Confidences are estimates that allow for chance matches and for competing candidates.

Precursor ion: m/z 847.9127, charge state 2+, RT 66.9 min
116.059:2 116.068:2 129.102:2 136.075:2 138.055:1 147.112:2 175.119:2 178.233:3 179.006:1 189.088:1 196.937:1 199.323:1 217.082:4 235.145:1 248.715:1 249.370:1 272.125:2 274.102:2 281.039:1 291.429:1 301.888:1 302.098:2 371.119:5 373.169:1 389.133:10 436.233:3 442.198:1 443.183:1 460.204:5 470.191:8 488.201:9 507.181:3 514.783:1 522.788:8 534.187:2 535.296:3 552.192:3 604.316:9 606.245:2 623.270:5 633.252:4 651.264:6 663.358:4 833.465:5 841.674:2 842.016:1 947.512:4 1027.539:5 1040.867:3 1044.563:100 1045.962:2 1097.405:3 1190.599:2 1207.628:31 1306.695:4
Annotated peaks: 175.12 y1 | 436.23 y3 | 535.30 y4 | 663.36 y5 | 833.47 y7 | 947.51 y8 | 1044.56 y9 | 522.79 y9(2+) | 1207.63 y10 | 604.32 y10(2+) | 1306.70 y11 | 217.08 b2 | 274.10 b3 | 389.13 b4 | 488.20 b5 | 651.26 b6 | 1027.54 y9-NH3 | 1190.60 y10-NH3 | 371.12 b4-H2O | 470.19 b5-H2O | 633.25 b6-H2O | 189.09 a2 | 460.20 a5 | 623.27 a6 | 272.13 GDV internal | 302.10 EGD internal | 136.08 immonium Y
Likeliest peptide: SEGDVYPNGLQVNFR
ID confidence: 0.99
Not ruled out: -
Chemical formula: C74H111N21O25; Error: +2.9 ppm; Intensity explained: 83%; Bond coverage: 11 of 14; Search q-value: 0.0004; Species: Mus musculus; Neutral mass: 1693.811 Da; Termini: one end was not made by the enzyme

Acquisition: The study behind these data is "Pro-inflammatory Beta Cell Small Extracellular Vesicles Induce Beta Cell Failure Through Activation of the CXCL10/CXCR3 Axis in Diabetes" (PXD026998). The sample was sourced from Mus musculus. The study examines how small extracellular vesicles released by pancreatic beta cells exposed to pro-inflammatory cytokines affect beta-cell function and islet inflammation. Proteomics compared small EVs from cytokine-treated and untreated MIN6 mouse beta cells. Recorded for this sample: strain: MIN6; material: small extracellular vesicles from beta cells. Digestion enzyme: trypsin. Acquisition details: instrument Orbitrap Fusion Lumos, fragmentation HCD.